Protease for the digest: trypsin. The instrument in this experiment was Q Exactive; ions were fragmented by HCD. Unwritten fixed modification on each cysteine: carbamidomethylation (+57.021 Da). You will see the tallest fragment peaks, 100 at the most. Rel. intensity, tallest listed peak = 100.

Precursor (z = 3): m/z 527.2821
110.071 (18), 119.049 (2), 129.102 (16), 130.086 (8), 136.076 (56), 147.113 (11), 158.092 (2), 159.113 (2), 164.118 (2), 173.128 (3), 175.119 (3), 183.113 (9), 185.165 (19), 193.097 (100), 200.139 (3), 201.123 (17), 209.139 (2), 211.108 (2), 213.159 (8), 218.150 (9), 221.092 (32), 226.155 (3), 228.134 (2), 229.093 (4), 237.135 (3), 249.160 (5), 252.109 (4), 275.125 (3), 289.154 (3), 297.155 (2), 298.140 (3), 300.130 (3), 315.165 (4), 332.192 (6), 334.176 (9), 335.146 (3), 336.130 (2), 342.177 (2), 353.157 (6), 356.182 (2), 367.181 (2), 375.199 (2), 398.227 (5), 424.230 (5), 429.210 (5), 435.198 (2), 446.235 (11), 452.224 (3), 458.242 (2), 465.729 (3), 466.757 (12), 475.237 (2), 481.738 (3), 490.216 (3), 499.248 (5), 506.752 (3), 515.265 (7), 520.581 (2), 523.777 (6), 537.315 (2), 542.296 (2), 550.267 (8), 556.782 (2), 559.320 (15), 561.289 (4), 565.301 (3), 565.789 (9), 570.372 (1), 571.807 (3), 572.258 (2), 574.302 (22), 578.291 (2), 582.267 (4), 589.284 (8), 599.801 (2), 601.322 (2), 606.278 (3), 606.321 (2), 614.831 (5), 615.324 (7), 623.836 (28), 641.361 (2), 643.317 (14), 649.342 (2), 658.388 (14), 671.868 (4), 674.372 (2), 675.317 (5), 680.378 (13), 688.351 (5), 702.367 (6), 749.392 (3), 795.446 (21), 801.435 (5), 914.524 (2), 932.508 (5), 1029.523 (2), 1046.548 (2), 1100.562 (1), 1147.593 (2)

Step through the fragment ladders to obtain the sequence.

Precursor record: m/z 527.2821 | charge 3+ | neutral mass 1578.824 Da.

y ions: C-terminus first, starting mass water plus a proton (19.018):
y1 147.113: +128.095 = K
y2 218.150: +71.037 = A
y3 332.192: +114.042 = N
y4 446.235: +114.043 = N
y5 559.320: +113.085 = L/I
y6 658.388: +99.068 = V
y7 795.446: +137.058 = H
y8 932.508: +137.062 = H
y9 1046.548: +114.040 = N
y10 1147.593: +101.045 = T
Interval from the last y ion to the full peptide (MH+): 432.24 = a gap of unknown composition

The b ions, taken from the N-terminus, build up from a proton (1.007):
b2 221.092: +220.085 = a gap that may be G + Y (this step gives no order)
b3 334.176: +113.084 = L/I

From b 334.176, y 1147.593 and the neutral mass: 99.07 = V

Reading, N- to C-terminus: {220.085}LVTNHHVLNNAK (unresolved stretches are given as masses). I and L are not distinguished.

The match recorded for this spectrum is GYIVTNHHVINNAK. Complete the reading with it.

220.085 Da is GY, whose residues add up to 220.085.
Calculated mass 1578.827 Da; observed 1578.824 Da.

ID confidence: 0.99
Assigned peaks: imm(H) 110.071, y1-H2O 129.102, y1-NH3 130.086, imm(Y) 136.076, y1 147.113, internal IV-CO 185.165, a2 193.097, y2-H2O 200.139, y2-NH3 201.123, internal HV-CO 209.139, internal IV 213.159, y2 218.150, b2 221.092, internal IN 228.134, internal NN 229.093, internal HV 237.135, internal NH 252.109, internal HH 275.125, internal NNA 300.130, y3-NH3 315.165, y3 332.192, b3 334.176, internal TNH-H2O 335.146, internal INN 342.177, internal TNH 353.157, y7(2+) 398.227, y4-NH3 429.210, y4 446.235, internal VTNH 452.224, y8-NH3(2+) 458.242, y8(2+) 466.757, internal TNHH 490.216, y9-NH3(2+) 515.265, y9(2+) 523.777, y5-NH3 542.296, y5 559.320, y10-H2O(2+) 565.301, y10-NH3(2+) 565.789, y10(2+) 574.302, y11-H2O(2+) 614.831, y11-NH3(2+) 615.324, y11(2+) 623.836, y6-NH3 641.361, y6 658.388, y12-NH3(2+) 671.868, y12(2+) 680.378, y7 795.446, y8 932.508, y9-NH3 1029.523, y9 1046.548, y10 1147.593